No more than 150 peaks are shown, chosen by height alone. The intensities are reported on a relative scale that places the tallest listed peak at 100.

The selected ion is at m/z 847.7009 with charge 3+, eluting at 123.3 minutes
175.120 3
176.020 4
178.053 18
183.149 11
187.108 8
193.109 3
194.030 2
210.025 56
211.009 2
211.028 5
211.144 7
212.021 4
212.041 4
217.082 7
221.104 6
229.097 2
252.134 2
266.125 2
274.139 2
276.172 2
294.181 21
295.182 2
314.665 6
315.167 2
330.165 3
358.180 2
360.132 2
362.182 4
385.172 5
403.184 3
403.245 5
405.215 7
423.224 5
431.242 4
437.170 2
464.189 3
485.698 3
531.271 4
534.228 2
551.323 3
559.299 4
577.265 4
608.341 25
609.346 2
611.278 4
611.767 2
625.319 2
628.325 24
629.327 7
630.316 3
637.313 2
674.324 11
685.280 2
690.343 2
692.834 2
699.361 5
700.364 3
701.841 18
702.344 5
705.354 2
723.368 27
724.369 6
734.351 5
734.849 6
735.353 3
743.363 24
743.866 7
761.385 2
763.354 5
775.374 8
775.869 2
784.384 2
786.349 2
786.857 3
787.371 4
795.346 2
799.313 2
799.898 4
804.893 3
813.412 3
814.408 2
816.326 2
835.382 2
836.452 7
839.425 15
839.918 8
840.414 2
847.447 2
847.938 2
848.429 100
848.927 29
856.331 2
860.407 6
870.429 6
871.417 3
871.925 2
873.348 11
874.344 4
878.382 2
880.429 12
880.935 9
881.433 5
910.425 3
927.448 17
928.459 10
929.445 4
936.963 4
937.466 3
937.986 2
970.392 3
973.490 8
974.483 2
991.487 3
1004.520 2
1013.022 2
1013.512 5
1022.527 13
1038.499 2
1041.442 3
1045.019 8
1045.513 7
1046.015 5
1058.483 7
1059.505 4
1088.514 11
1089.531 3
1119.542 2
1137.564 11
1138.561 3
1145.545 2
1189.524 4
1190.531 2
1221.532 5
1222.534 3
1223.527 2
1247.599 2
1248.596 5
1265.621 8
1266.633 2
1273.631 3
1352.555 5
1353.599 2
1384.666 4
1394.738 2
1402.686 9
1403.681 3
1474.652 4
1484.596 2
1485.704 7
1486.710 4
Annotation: 175.120 is y1; 531.271 is y4; 628.325 is y5; 314.665 is y5^2; 699.361 is y6; 813.412 is y7; 870.429 is y8; 927.448 is y9; 1058.483 is y10; 1189.524 is y11; 1474.652 is y14; 786.349 is y15^2; 229.097 is b2; 685.280 is b6; 816.326 is b7; 873.348 is b8; 970.392 is b9; 1221.532 is b12; 1352.555 is b13; 910.425 is y9-NH3; 1041.442 is y10-NH3; 856.331 is b8-NH3; 315.167 is y5^2 M+1; 629.327 is y5 M+1; 700.364 is y6 M+1; 786.857 is y15^2 M+1; 814.408 is y7 M+1; 874.344 is b8 M+1; 928.459 is y9 M+1; 1190.531 is y11 M+1; 1222.534 is b12 M+1; 1223.527 is b12 M+2
Candidates, best first:
#1 MPPNMNMGPPPGMMMGGNAPPQMR (near certain)
Modifications: none
Formula: C104H169N31O29S7
Error: +2.4 ppm
Explained intensity: 17%
Bond coverage: 16 of 23
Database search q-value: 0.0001
Protein: Factor interacting with poly(A) polymerase 1 (Fip1, Q9VN31)
Organism: Drosophila melanogaster
Order not shown by the fragments: M1-P2, P3-N6, P11-G12, P21-M23

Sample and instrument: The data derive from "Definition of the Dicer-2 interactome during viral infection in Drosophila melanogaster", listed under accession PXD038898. The sample comes from Drosophila melanogaster. The sample: material: whole adult flies; extract: anti-GFP immunoprecipitate. The digestion used trypsin. Analysis was carried out on Q Exactive.